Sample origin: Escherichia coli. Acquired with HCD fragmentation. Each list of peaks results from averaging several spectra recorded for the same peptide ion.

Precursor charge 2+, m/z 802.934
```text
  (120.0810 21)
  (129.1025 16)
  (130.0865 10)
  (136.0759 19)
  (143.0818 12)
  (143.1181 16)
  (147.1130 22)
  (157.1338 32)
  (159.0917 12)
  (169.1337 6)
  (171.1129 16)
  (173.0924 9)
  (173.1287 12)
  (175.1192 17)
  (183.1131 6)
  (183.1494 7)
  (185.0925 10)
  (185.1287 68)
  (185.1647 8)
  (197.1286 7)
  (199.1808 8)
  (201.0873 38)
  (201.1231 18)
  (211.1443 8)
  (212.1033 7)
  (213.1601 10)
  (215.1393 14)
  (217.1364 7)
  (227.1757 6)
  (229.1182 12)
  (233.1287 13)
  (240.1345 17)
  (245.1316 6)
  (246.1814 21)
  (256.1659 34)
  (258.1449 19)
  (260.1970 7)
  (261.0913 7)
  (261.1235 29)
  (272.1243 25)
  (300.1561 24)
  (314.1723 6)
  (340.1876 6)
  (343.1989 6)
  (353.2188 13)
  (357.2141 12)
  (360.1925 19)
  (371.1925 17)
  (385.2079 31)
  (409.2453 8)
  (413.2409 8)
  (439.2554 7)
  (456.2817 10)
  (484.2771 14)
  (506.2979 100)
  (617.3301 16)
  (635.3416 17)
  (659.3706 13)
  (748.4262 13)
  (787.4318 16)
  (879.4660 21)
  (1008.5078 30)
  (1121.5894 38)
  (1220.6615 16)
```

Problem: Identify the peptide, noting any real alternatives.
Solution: LAAEVLEMIEPYVK
Confidence in the match: confident

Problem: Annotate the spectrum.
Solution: 129.1025 y1-H2O, 130.0865 y1-NH3, 136.0759 Y immonium, 143.0818 internal-AA, 147.1130 y1, 157.1338 a2, 173.0924 internal-AE-CO, 185.1287 b2, 185.1647 internal-VL-CO, 201.0873 internal-AE, 201.1231 internal-EV-CO, 213.1601 internal-VL, 217.1364 internal-MI-CO, 229.1182 internal-EV, 233.1287 internal-PY-CO, 245.1316 internal-MI, 246.1814 y2, 256.1659 b3, 261.0913 internal-EM, 261.1235 internal-PY, 272.1243 internal-AAE, 300.1561 internal-AEV, 340.1876 internal-IEP, 357.2141 a4, 360.1925 internal-PYV, 371.1925 internal-AAEV, 385.2079 b4, 409.2453 y3, 413.2409 internal-AEVL, 456.2817 a5, 484.2771 b5, 506.2979 y4, 617.3301 y5-H2O, 635.3416 y5, 748.4262 y6, 879.4660 y7, 1008.5078 y8, 1121.5894 y9, 1220.6615 y10